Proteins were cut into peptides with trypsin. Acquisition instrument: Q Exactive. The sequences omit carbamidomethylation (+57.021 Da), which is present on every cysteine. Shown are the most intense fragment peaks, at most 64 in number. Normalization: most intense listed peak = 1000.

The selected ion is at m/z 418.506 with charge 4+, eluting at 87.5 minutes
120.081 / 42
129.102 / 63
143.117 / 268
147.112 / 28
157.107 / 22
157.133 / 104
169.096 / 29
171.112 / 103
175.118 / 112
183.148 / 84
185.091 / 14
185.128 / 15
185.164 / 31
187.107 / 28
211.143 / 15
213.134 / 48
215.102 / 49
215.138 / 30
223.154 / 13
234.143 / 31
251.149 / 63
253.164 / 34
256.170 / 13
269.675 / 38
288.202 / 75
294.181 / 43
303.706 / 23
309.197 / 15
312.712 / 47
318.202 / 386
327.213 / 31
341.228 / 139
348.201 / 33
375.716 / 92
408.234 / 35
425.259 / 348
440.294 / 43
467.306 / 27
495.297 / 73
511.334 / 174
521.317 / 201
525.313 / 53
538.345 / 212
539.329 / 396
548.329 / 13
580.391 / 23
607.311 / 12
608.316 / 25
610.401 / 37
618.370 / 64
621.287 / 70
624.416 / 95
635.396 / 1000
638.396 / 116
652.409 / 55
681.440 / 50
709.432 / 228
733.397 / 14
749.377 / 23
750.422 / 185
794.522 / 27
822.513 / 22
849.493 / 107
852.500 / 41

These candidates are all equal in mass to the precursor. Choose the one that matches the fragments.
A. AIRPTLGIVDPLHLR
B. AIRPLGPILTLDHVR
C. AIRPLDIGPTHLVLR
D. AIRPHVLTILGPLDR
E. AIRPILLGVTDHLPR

AIRPTLGIVDPLHLR, listed as A. Counting the matched b and y ions gives 17 for A, 3 for B, 4 for C, 3 for D and 3 for E.

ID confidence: 0.99
What each peak is: y1 at 175.118, y2 at 288.202, y3 at 425.259, y3++ at 213.134, y4 at 538.345, y4++ at 269.675, y5 at 635.396, y5++ at 318.202, y6 at 750.422, y6++ at 375.716, y7 at 849.493, b2 at 185.128, b3 at 341.228, b5 at 539.329, b6 at 652.409, b7 at 709.432, b8 at 822.513, y1-H2O at 157.107, y3-NH3 at 408.234, y5-NH3 at 618.370, y6-NH3 at 733.397, b5-H2O at 521.317, a2 at 157.133, a5 at 511.334, a6 at 624.416, a7 at 681.440, a8 at 794.522, int LG-CO at 143.117, int LG at 171.112, int PL-CO at 183.148, int VD-CO at 187.107, int PL at 211.143, int VD at 215.102, int TL at 215.138, int LH-CO at 223.154, int LH at 251.149, int PLH at 348.201